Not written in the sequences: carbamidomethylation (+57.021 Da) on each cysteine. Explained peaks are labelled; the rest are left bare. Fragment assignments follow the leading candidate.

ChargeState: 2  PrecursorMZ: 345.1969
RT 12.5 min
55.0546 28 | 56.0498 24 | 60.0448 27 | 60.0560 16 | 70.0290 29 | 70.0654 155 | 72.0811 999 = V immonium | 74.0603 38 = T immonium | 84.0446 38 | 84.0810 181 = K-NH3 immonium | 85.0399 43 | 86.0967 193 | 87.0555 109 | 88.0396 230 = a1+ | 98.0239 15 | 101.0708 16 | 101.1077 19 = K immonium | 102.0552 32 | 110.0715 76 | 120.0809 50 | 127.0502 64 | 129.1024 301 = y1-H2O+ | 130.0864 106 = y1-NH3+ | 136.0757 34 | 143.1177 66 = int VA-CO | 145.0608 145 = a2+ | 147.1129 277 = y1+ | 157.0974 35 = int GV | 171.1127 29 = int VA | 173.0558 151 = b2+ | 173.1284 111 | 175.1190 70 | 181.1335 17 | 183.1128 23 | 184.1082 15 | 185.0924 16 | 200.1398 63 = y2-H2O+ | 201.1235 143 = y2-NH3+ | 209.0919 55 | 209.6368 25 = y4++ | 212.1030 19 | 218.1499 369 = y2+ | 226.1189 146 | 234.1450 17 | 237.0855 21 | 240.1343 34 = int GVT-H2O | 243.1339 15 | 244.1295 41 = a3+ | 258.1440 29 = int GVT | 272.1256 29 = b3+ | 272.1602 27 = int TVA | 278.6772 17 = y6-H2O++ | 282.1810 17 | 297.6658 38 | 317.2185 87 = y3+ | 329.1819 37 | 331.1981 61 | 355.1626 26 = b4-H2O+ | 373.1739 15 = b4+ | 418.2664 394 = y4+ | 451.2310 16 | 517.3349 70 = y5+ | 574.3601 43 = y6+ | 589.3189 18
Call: DGVTVAK, 99%
Modified residues: none | Chemical formula: C29H52N8O11 | Precursor error: +5.3 ppm | Matched intensity: 71% | Bonds covered: 6 of 6 | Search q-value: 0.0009 | Protein's organism: Mus musculus | Neutral mass: 688.379 Da | Order not fixed by the main ion series: none

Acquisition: Taxon: Mus musculus. Digestion of the proteins employed trypsin. Acquisition details: instrument Q Exactive, fragmentation HCD.